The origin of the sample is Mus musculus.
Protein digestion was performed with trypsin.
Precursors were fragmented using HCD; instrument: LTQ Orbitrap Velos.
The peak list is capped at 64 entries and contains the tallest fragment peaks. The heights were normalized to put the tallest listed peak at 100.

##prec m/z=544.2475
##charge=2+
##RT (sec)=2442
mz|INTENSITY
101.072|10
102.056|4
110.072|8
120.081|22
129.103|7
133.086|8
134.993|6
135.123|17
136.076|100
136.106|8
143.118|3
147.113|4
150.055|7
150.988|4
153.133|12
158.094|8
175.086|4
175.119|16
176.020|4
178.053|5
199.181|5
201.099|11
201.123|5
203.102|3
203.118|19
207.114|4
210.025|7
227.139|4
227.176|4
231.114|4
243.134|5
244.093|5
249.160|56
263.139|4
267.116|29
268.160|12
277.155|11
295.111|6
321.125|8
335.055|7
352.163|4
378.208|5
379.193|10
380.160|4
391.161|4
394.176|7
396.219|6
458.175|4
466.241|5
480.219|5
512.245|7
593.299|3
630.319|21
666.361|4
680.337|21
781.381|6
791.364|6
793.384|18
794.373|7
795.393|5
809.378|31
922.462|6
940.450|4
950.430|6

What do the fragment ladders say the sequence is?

The neutral mass is 1086.480 Da for the 2+ precursor at m/z 544.2475.

y series read C-terminus first; origin at water plus a proton (19.018):
y1 153.133: +134.115 = K(+6.02)
y2 268.160: +115.027 = D
y3 396.219: +128.059 = Q
y5 630.319: +234.100 = a gap consistent with A + Y, or F + S, or H + P
y6 793.384: +163.065 = Y
y7 940.450: +147.066 = F
Remaining mass between the last y ion and MH+: 147.04 = M(+15.99)

b ladder (N-terminus first), start = proton (1.007):
b2 295.111: +294.104 = a gap consistent with F + M(+15.99), or M + Y
b3 458.175: +163.064 = Y

Sequence with mass gaps: M(ox)FY<gap 234.100>QDK(+6).

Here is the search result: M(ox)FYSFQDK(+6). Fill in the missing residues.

234.100 Da is SF, whose residues add up to 234.100.
Peptide mass: 1086.479 Da (calculated).

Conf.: 99%
Peak annotations: Q immonium 101.072 | F immonium 120.081 | y1-H2O 135.123 | Y immonium 136.076 | y1-NH3 136.106 | y1 153.133 | b2-CH4SO 231.114 | y4-H2O^2 263.139 | a2 267.116 | y2 268.160 | b2 295.111 | y3-H2O 378.208 | y3-NH3 379.193 | int(FQD) 391.161 | b3-CH4SO 394.176 | y3 396.219 | b3 458.175 | p-CH4SO^2 512.245 | y5 630.319 | y6 793.384 | y7 940.450